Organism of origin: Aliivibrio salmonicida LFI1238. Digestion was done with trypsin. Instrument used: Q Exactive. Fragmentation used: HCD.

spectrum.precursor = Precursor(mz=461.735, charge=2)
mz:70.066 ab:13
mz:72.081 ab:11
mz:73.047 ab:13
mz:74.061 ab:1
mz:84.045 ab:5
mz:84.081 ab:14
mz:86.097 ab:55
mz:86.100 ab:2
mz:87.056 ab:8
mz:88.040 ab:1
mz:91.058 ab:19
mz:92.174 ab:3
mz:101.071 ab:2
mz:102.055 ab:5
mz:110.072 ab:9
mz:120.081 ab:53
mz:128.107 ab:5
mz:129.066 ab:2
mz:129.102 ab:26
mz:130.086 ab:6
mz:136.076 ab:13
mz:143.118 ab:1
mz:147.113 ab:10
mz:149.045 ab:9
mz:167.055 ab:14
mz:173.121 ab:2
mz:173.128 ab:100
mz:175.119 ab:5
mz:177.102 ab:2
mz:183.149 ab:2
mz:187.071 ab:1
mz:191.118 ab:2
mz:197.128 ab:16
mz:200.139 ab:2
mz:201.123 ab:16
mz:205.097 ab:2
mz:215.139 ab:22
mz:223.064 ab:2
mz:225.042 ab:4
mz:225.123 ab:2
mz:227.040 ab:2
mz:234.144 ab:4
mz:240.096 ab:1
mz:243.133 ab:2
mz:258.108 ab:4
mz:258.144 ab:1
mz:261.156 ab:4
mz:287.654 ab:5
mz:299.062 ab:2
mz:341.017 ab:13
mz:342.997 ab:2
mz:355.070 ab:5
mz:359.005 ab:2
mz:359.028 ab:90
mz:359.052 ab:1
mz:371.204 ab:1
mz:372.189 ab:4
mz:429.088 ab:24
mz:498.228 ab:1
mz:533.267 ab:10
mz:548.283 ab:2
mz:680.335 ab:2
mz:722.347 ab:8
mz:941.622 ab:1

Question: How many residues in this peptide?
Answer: 8 residues long.

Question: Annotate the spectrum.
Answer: [(147.113, "y1+"), (261.156, "y2+"), (722.347, "y6+"), (201.123, "b2+"), (258.144, "b3+"), (129.102, "y1-H2O+"), (130.086, "y1-NH3+"), (371.204, "y3-H2O+"), (372.189, "y3-NH3+"), (173.128, "a2+"), (84.045, "imm E-H2O"), (84.081, "imm K-NH3"), (86.097, "imm L/I"), (87.056, "imm N"), (101.071, "imm Q"), (102.055, "imm E"), (120.081, "imm F")]

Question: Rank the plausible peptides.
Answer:
#1 SIGFEQNK: almost certain, 98%

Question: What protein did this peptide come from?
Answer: Pyrimidine/purine nucleoside phosphorylase (ppnP, B6ERS6), residues 14 to 21.

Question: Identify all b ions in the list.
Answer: b2 and b3.

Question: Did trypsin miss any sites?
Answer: No.

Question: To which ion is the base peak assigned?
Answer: m/z 173.128 is assigned as a2+, that is, the first 2 residues (SI), charge 1+, minus CO.